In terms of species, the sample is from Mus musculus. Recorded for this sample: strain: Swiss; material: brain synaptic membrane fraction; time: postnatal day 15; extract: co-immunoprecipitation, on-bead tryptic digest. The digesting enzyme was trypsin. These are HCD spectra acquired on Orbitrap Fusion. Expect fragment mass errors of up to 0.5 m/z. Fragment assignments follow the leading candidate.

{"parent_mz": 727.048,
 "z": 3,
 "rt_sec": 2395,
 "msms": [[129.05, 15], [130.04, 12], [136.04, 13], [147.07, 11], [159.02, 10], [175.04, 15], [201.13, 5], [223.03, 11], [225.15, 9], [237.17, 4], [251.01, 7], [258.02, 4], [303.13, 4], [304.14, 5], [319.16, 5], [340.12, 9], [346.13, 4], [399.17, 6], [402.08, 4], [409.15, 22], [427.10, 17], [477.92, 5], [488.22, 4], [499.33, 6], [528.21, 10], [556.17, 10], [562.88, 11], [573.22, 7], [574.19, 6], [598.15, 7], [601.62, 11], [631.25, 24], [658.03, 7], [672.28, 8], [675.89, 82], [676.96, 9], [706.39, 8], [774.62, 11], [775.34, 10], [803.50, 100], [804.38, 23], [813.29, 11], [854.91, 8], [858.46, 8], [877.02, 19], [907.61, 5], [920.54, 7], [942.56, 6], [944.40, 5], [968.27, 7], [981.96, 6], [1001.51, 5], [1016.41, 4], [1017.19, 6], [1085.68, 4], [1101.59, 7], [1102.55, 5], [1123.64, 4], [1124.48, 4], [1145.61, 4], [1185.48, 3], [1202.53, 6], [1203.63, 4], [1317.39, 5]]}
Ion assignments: 175.04 is y1, 675.89 is y12 2+, 775.34 is y14 2+, 803.50 is y15 2+, 877.02 is y16 2+, 920.54 is y17 2+, 225.15 is b2, 340.12 is b3, 427.10 is b4, 631.25 is b6, 528.21 is b10 2+, 409.15 is b4-H2O, 556.17 is b5-H2O, 399.17 is a4, 562.88 is y10 2+ or b11-H2O 2+
Proposed peptide: [Gln->pyro-Glu]-QIDSFGVVPESGSLKSPHRR [0.90]
Mods: cyclisation to pyroglutamate on the N-terminus
Elemental formula: C95H151N29O30
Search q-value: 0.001
Protein match: Rab11 family-interacting protein 2 (Rab11fip2, G3XA57)
Order not shown by the fragments: Q1-I2, P9-E10, S11-R19